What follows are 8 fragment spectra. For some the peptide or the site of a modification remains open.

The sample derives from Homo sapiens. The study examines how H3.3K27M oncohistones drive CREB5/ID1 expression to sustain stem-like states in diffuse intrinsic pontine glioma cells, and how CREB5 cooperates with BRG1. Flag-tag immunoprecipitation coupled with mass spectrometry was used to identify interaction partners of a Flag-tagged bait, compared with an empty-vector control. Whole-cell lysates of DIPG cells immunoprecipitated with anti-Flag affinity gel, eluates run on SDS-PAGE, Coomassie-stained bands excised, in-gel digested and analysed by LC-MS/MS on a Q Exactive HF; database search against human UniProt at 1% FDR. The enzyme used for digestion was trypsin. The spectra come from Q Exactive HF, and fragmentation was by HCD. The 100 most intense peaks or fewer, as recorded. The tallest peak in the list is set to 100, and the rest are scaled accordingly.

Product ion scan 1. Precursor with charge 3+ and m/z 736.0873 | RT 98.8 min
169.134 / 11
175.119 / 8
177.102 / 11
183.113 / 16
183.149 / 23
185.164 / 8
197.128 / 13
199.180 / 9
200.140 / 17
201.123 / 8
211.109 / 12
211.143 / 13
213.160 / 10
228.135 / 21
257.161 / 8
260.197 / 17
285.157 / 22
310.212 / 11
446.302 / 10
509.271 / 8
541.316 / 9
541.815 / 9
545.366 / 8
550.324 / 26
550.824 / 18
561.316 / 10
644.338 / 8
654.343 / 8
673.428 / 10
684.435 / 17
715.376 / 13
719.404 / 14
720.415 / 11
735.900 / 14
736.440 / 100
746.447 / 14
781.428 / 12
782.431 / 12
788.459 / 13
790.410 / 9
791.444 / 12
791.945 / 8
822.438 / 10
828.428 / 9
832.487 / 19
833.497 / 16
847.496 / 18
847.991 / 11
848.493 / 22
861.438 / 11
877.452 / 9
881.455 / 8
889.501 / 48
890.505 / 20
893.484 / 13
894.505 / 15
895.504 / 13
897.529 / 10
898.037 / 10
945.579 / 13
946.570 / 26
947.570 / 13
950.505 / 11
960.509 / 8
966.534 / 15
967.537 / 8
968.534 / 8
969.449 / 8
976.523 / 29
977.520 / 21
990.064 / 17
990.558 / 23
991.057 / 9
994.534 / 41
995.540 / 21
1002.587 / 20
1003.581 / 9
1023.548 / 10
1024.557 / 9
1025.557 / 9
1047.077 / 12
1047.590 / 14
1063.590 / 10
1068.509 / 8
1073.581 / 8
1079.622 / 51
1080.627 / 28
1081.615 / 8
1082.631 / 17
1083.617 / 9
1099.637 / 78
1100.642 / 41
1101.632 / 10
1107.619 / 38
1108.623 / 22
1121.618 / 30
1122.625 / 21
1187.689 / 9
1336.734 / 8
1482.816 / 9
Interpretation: not identified

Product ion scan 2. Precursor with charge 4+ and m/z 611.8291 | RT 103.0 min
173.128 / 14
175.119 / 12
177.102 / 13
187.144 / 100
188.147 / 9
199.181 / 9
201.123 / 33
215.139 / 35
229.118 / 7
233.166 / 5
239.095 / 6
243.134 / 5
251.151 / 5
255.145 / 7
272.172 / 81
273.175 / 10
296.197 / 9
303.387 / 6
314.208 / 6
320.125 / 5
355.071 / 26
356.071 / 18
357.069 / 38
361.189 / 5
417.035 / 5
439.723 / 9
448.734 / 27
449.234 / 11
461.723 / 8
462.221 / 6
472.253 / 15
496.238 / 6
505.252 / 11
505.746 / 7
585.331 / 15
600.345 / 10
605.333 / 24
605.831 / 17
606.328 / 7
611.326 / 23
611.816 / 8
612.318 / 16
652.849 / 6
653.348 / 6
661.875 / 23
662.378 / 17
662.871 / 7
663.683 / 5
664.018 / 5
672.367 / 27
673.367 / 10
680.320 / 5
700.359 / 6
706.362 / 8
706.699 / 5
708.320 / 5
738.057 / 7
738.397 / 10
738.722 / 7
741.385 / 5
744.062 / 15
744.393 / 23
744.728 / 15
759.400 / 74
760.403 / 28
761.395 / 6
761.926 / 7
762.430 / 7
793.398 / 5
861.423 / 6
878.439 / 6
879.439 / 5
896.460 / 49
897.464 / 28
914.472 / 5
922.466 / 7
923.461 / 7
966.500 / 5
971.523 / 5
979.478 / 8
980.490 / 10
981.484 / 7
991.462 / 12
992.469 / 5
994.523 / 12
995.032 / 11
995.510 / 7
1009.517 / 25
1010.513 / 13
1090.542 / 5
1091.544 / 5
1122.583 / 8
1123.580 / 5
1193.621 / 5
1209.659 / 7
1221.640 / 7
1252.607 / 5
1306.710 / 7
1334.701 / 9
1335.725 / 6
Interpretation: TLLEGSGLESIISIIHSSLAEPR, carrying a sodium ion in place of a proton (+21.982 Da) at an undetermined site, probability 90%
Ions assigned:
173.128  int(SI-CO)
175.119  y1
187.144  a2
188.147  a2 iso1
201.123  int(SI)
215.139  b2
243.134  int(LE)
251.151  int(IH)
255.145  y2-NH3
272.172  y2
273.175  y2 iso1
296.197  int(SII-H2O)
314.208  int(SII)
439.723  y8-H2O²⁺
448.734  y8²⁺
449.234  y8²⁺ iso1
472.253  y4
585.331  y5
605.333  y11²⁺
605.831  y11²⁺ iso1
606.328  y11²⁺ iso2
661.875  y12²⁺
662.378  y12²⁺ iso1
672.367  y6
673.367  y6 iso1
706.362  y20³⁺
706.699  y20³⁺ iso1
741.385  y7-H2O
744.062  y21³⁺
744.393  y21³⁺ iso1
744.728  y21³⁺ iso2
759.400  y7
760.403  y7 iso1
761.926  y14²⁺
762.430  y14²⁺ iso1
878.439  y8-H2O
879.439  y8-H2O iso1
896.460  y8
897.464  y8 iso1
991.462  b10-H2O
992.469  b10-H2O iso1
994.523  y19²⁺
995.032  y19²⁺ iso1
1209.659  y11

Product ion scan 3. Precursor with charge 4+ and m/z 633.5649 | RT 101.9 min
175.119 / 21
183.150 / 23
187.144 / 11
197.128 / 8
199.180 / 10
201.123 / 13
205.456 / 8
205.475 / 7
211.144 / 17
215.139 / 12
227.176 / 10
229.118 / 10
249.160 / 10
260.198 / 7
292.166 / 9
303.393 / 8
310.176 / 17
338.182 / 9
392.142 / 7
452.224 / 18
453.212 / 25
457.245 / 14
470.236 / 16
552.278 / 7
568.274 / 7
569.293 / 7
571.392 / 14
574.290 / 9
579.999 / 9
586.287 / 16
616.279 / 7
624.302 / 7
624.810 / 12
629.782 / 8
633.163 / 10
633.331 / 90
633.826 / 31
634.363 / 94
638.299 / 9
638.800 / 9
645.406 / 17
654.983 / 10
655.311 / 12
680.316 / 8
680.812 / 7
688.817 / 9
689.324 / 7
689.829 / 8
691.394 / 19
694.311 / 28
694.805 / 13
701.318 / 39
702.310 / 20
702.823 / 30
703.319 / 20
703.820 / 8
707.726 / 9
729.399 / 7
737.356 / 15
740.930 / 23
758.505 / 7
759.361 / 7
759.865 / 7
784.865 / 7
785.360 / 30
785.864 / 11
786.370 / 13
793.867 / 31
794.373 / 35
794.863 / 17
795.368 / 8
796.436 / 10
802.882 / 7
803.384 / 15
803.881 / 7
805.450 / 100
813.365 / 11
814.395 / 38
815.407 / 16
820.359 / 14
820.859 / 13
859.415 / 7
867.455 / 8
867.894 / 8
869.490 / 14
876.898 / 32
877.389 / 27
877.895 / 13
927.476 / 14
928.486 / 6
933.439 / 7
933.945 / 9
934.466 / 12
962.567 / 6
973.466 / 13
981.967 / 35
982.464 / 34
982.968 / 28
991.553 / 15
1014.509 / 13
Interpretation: QGLNGVPILSEEELSLLDEFYK and a potassium ion in place of a proton (+37.956 Da), position not fixed by the fragments, probability 90%
Ions assigned:
292.166  y2-H2O
310.176  y2
392.142  int(DEF)
452.224  b5-H2O
453.212  b5-NH3
457.245  y3
470.236  b5
552.278  b6-NH3
568.274  y4-H2O
569.293  b6
586.287  y4
701.318  y5
814.395  y6
820.359  y13²⁺
820.859  y13²⁺ iso1
867.894  y14-H2O²⁺
876.898  y14²⁺
927.476  y7
928.486  y7 iso1
933.439  y15²⁺
933.945  y15²⁺ iso1
973.466  y16-NH3²⁺
981.967  y16²⁺
982.464  y16²⁺ iso1
982.968  y16²⁺ iso2
1014.509  y8

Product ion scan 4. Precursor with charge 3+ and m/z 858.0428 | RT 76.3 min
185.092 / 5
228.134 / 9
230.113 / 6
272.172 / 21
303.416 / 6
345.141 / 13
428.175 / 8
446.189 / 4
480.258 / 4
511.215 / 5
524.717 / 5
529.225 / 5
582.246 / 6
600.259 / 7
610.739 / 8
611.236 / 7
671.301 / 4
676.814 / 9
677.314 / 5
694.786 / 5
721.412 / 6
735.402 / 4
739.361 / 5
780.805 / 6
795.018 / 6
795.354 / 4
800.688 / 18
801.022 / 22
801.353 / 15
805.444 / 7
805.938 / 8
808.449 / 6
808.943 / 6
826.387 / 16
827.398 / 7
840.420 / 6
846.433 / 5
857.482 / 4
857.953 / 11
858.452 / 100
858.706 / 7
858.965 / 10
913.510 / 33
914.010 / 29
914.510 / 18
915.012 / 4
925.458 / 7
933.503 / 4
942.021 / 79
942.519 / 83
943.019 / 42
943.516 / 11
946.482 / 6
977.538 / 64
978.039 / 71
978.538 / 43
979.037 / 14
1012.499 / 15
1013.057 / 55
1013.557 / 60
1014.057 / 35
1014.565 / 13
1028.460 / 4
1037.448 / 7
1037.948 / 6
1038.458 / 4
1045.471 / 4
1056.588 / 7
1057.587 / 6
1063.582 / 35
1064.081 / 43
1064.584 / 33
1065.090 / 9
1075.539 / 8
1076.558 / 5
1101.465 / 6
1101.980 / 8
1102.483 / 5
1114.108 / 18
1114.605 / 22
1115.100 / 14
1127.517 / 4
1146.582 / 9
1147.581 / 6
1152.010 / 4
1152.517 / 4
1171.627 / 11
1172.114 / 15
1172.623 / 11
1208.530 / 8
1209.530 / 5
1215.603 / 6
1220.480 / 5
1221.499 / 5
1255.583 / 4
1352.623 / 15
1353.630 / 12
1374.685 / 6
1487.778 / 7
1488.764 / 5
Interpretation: GDPTGAGPEASLEPGADSVSMQAFSR and a potassium ion in place of a proton (+37.956 Da), position not fixed by the fragments, probability 90%
Ions assigned:
428.175  b5
480.258  y4
676.814  y13²⁺
677.314  y13²⁺ iso1
739.361  y6
800.688  y24³⁺
801.022  y24³⁺ iso1
801.353  y24³⁺ iso2
826.387  y7
827.398  y7 iso1
925.458  y8
1012.499  y9
1028.460  y20-H2O²⁺
1037.448  y20²⁺
1037.948  y20²⁺ iso1
1038.458  y20²⁺ iso2
1101.465  y22²⁺
1127.517  y10
1152.010  y23²⁺
1152.517  y23²⁺ iso1
1220.480  b13
1255.583  y12
1352.623  y13
1353.630  y13 iso1

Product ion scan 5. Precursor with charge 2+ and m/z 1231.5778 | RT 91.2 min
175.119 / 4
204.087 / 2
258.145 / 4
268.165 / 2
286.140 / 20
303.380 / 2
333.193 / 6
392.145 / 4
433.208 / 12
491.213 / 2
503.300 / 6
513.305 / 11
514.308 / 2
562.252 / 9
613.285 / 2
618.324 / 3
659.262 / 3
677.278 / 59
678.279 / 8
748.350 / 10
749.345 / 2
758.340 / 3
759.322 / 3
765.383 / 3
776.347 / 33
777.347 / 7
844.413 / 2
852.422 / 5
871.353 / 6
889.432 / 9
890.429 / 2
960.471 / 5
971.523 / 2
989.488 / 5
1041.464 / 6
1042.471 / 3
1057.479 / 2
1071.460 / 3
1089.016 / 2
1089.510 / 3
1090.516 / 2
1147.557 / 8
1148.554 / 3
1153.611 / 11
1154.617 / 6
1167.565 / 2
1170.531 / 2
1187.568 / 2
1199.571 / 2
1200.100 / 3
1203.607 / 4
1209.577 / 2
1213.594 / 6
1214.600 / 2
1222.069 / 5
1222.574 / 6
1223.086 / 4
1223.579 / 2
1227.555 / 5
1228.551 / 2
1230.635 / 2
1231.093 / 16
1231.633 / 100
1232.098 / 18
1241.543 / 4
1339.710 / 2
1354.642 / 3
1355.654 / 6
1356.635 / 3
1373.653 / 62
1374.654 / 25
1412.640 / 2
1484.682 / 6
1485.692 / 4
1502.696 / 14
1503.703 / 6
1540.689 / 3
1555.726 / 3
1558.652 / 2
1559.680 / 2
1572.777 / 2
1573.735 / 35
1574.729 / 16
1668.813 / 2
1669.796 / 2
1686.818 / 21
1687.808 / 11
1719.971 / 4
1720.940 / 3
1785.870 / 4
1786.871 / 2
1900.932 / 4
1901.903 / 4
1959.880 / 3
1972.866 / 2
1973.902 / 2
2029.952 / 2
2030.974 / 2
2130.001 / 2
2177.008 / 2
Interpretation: (cam)-IDFEDVIAEPEGTHSFDGIWK, probability 75%
Ions assigned:
258.145  a2
286.140  b2
333.193  y2
392.145  int(DFE)
433.208  b3
491.213  int(FEDV)
503.300  y4
562.252  b4
618.324  y5
659.262  b5-H2O
677.278  b5
678.279  b5 iso1
748.350  a6
758.340  b6-H2O
776.347  b6
777.347  b6 iso1
852.422  y7
889.432  b7
890.429  b7 iso1
960.471  b8
989.488  y8
1089.016  y19²⁺
1089.510  b9
1090.516  b9 iso1
1147.557  y10
1148.554  y10 iso1
1355.654  y12-H2O
1356.635  y12-NH3
1373.653  y12
1374.654  y12 iso1
1484.682  y13-H2O
1485.692  y13-H2O iso1
1502.696  y13
1503.703  y13 iso1
1555.726  y14-H2O
1573.735  y14
1574.729  y14 iso1
1668.813  y15-H2O
1669.796  y15-NH3
1686.818  y15
1687.808  y15 iso1
1785.870  y16
1786.871  y16 iso1
1900.932  y17
1959.880  b17
2029.952  y18
2177.008  y19

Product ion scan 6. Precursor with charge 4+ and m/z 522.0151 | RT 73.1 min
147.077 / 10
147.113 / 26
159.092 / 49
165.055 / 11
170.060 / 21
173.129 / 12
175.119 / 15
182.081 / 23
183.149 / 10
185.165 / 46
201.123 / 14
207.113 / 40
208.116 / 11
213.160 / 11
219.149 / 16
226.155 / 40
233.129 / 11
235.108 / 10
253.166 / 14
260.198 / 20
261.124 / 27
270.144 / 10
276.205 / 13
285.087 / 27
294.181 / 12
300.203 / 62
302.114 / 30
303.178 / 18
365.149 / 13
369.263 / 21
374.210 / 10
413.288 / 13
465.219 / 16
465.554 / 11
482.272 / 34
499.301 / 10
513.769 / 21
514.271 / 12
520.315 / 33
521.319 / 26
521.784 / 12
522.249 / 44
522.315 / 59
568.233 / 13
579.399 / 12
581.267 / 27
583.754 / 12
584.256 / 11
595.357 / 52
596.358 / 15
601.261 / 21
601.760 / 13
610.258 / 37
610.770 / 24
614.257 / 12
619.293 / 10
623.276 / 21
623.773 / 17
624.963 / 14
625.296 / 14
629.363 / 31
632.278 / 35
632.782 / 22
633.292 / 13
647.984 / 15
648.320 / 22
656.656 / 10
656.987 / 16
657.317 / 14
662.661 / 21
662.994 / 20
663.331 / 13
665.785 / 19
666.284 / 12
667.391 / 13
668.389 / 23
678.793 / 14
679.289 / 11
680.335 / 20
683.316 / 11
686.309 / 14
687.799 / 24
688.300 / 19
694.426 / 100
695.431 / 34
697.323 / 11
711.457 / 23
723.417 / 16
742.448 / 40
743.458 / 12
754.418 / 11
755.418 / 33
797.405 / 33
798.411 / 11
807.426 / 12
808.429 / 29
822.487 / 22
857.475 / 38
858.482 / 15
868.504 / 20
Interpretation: VIRPLDQPSSFDATPYIK with a calcium ion in place of two protons (+37.947 Da) (unlocalised), probability 90%
Ions assigned:
147.113  y1
185.165  a2
213.160  b2
260.198  y2
270.144  int(ATP)
369.263  b3
374.210  int(PYI)
482.272  int(RPLD)
520.315  y4
579.399  b5
583.754  y10²⁺
584.256  y10²⁺ iso1
623.276  y11-H2O²⁺
623.773  y11-H2O²⁺ iso1
624.963  y16³⁺
625.296  y16³⁺ iso1
632.278  y11²⁺
632.782  y11²⁺ iso1
662.661  y17³⁺
662.994  y17³⁺ iso1
663.331  y17³⁺ iso2
687.799  y12-NH3²⁺
688.300  y12-NH3²⁺ iso1
694.426  b6
695.431  b6 iso1
697.323  b12²⁺
822.487  b7

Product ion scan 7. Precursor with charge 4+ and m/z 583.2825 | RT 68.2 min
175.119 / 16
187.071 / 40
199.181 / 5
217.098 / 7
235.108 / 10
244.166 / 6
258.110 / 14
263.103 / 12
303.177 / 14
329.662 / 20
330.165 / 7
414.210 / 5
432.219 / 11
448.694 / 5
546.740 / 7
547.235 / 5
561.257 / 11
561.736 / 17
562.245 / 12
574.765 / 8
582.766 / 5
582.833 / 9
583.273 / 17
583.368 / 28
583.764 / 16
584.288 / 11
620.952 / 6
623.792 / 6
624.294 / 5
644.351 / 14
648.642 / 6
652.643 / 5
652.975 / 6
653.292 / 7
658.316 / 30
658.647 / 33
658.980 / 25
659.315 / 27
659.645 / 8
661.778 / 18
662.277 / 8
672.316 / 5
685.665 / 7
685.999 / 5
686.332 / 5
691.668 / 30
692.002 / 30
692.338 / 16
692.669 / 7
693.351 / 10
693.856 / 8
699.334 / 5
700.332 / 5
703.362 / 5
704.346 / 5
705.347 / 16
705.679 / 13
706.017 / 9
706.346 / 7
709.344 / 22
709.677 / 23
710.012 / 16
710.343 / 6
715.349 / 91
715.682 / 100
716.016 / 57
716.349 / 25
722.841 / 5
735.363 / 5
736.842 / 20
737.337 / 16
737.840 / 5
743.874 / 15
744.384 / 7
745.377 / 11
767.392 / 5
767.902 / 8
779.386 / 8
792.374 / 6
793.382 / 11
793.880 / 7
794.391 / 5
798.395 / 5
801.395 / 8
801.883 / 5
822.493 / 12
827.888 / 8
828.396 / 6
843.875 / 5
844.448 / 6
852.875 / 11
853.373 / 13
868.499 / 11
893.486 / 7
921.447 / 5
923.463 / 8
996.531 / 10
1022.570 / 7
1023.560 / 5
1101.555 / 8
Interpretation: GEAVLRPGLDAEPELSPEEQR with a potassium ion in place of a proton (+37.956 Da) (unlocalised), probability 90%
Ions assigned:
175.119  y1
187.071  b2
258.110  b3
303.177  y2
329.662  y5²⁺
330.165  int(ELS)
414.210  y3-H2O
432.219  y3
561.257  y4
620.952  y16³⁺
623.792  b12²⁺
624.294  b12²⁺ iso1
658.316  y5
661.778  y11²⁺
662.277  y11²⁺ iso1
672.316  b13²⁺
691.668  y18³⁺
692.002  y18³⁺ iso1
692.338  y18³⁺ iso2
692.669  y18³⁺ iso3
715.349  y19³⁺
715.682  y19³⁺ iso1
716.016  y19³⁺ iso2
716.349  y19³⁺ iso3
736.842  b14²⁺
793.382  b15²⁺
793.880  b15²⁺ iso1
827.888  b16-H2O²⁺
828.396  b16-H2O²⁺ iso1
843.875  y15-H2O²⁺
852.875  y15²⁺
853.373  y15²⁺ iso1

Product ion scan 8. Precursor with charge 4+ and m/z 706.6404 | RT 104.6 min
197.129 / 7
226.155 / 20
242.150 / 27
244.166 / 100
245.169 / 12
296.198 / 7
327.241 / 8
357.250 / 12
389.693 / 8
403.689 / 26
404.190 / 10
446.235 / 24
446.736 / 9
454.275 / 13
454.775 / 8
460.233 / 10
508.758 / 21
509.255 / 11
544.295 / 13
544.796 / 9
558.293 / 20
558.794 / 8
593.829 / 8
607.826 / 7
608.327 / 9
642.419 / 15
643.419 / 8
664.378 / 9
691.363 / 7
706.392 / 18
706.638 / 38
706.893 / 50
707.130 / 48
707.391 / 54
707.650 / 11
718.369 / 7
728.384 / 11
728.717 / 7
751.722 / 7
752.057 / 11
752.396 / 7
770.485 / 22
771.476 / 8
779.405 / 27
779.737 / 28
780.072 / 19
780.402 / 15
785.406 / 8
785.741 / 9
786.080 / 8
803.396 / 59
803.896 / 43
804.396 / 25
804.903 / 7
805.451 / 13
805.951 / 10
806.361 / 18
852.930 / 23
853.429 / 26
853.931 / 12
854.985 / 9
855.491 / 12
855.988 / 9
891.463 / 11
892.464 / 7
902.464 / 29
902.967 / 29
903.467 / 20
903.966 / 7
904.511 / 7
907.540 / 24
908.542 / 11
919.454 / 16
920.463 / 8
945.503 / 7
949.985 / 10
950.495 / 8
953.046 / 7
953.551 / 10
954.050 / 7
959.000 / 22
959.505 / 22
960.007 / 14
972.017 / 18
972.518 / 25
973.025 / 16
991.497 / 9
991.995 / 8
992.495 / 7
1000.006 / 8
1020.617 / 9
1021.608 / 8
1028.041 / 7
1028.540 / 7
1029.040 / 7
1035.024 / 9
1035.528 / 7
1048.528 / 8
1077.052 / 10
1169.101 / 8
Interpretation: ALGLGVEQLPVVFEDVVLHQATILPK plus a calcium ion in place of two protons (+37.947 Da), site not determined, probability 90%
Ions assigned:
226.155  y2-H2O
242.150  b3
244.166  y2
245.169  y2 iso1
296.198  int(PVV)
357.250  y3
454.275  y8²⁺
454.775  y8²⁺ iso1
642.419  y6
643.419  y6 iso1
706.638  precursor⁴⁺
706.893  precursor⁴⁺ iso1
770.485  y7
805.451  y14²⁺
805.951  y14²⁺ iso1
806.361  b8
854.985  y15²⁺
855.491  y15²⁺ iso1
855.988  y15²⁺ iso2
891.463  a9
892.464  a9 iso1
904.511  y16²⁺
907.540  y8
908.542  y8 iso1
919.454  b9
920.463  b9 iso1
953.046  y17²⁺
953.551  y17²⁺ iso1
954.050  y17²⁺ iso2
1020.617  y9
1169.101  b22-NH3²⁺